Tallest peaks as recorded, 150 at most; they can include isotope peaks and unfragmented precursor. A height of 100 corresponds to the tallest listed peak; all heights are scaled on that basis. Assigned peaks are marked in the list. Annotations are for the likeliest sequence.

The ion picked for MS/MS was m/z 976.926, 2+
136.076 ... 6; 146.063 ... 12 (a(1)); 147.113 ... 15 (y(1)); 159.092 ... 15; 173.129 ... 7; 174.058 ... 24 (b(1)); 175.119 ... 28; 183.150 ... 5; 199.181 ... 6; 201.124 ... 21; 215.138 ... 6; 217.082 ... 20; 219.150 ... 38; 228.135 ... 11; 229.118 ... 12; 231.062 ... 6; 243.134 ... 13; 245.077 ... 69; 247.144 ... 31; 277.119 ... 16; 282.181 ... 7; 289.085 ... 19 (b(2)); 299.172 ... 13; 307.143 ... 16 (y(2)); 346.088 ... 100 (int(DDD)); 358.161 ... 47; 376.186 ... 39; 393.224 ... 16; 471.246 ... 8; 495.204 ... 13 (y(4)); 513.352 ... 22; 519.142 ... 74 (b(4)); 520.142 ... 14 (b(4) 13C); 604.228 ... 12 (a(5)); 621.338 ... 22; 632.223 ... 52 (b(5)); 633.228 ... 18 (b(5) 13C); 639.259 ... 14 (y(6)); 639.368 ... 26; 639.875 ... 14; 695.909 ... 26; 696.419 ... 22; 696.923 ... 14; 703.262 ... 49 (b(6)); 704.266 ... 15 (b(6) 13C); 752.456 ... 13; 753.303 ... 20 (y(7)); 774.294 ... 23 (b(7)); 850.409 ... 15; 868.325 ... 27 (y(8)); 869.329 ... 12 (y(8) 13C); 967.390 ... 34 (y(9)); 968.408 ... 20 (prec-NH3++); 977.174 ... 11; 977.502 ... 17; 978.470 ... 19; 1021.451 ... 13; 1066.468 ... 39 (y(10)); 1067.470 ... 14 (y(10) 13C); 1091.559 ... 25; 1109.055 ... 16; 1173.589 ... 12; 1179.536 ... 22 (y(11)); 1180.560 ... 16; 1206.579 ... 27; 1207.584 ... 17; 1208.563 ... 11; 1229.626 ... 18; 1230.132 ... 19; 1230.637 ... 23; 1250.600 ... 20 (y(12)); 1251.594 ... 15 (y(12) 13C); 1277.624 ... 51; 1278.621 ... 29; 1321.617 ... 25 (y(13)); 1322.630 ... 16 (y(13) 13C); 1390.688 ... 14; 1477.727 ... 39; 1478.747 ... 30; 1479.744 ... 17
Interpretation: (+42.01)-MDDDIAALVVDNGSGMC(+57.02)K - confident
Modified residues: acetylation on the N-terminus and carbamidomethylation on C17; Molecular formula: C78H129N21O31S3; Calculated monoisotopic mass: 1951.8326 Da; Bonds covered: 14 of 17; Measured neutral mass: 1951.837 Da; Residues the ladder does not order: G13-S14, G15-M16
Further peaks fit a co-eluting peptide: VFEVSLADLQNDEVAFR, charge 2, m/z 976.49; its peaks: y(1) 175.119, b(2) 247.144, b(3) 376.186, y(3) 393.224, y(5) 621.338, y(7) 850.409, y(8) 978.470, y(10) 1206.579, y(12) 1390.688, y(13) 1477.727

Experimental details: Species sampled: Homo sapiens. Experimental condition: strain: SW1353; material: isolated ribosomes (cytoplasmic fraction); treatment: control (medium refresh); time: 3 days; medium: DMEM high glucose with 10% fetal calf serum; extract: sucrose cushion ribosome pellet. Digestion enzyme: trypsin. Measurements were performed with Q Exactive HF as the instrument.